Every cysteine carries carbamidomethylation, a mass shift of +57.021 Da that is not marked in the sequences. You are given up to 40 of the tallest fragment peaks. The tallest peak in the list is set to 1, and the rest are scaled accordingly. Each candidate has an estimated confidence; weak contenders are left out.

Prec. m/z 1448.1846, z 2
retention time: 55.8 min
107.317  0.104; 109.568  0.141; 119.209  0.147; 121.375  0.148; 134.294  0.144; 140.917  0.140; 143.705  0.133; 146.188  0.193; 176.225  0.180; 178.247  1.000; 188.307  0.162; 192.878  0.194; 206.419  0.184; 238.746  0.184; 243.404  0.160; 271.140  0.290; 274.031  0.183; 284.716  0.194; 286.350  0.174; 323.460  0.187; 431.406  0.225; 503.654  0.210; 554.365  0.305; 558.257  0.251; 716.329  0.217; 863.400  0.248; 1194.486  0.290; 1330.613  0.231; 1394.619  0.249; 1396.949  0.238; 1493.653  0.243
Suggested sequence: GNVIADGAVFEVTEVTVDTDFGTTYM(ox)K - fairly high, 90%
Calculated mass: 2894.3532 Da
Precursor error: +0.5 ppm
Share of listed intensity explained: 29%
Bonds covered: 7 of 26
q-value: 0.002
Protein: Lipocalin-like domain-containing protein (CTM62_06575, A0A2D3L7J4)
Taxon: Prevotella intermedia
Fragment matches:
| m/z | ion |
|---|---|
| 271.140 | b_3 |
| 558.257 | y_4 |
| 716.329 | y_6 |
| 863.400 | y_7 |
| 1194.486 | y_10 |
| 1330.613 | y_12-CH4SO |
| 1394.619 | y_12 |
| 1493.653 | y_13 |

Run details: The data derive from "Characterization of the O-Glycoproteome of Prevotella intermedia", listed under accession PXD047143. Biological source: Prevotella intermedia ATCC 25611 = DSM 20706. Sample details: strain: ATCC 25611. Digestion of the proteins employed trypsin. Recorded on Orbitrap Fusion Lumos.